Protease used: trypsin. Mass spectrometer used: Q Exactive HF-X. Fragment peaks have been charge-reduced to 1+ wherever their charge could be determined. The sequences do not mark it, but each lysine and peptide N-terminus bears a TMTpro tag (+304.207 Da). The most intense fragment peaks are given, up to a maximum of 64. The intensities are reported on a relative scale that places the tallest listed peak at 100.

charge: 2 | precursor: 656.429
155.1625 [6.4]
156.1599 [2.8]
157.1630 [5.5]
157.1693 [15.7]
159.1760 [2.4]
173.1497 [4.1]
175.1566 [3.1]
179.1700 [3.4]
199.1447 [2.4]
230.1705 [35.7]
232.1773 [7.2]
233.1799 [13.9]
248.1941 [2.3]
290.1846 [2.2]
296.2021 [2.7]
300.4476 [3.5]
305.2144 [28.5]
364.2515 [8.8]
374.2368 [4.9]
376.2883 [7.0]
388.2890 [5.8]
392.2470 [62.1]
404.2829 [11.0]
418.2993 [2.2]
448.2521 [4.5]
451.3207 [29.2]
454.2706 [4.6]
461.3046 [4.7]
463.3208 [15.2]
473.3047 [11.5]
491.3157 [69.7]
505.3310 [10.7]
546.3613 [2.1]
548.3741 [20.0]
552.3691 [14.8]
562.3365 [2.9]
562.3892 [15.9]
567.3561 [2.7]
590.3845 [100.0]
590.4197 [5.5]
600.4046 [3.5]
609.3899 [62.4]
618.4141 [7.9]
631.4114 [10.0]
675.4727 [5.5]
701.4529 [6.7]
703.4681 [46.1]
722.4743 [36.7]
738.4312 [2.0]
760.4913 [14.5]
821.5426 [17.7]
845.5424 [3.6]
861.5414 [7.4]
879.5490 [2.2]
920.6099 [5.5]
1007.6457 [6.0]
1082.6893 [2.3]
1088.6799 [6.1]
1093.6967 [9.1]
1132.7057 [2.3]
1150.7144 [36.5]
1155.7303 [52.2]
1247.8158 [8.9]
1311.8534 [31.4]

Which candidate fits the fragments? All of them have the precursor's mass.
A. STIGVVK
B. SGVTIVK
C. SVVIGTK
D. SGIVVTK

C - SVVIGTK. The number of matched b and y ions is 4 for A, 4 for B, 12 for C and 6 for D.

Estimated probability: 0.99
Annotated peaks:
ion	m/z
y1 +K	451.3207
y2 +T	552.3691
y3 +G	609.3899
y4 +I	722.4743
y5 +V	821.5426
y6 +V	920.6099
b1 +S	392.2470
b2 +V	491.3157
b3 +V	590.3845
b4 +I	703.4681
b5 +G	760.4913
b6 +T	861.5414
b2-H2O	473.3047
a1	364.2515
a2	463.3208
a3	562.3892
a4	675.4727
p	1311.8534
int VV	199.1447
cleaved tag	305.2144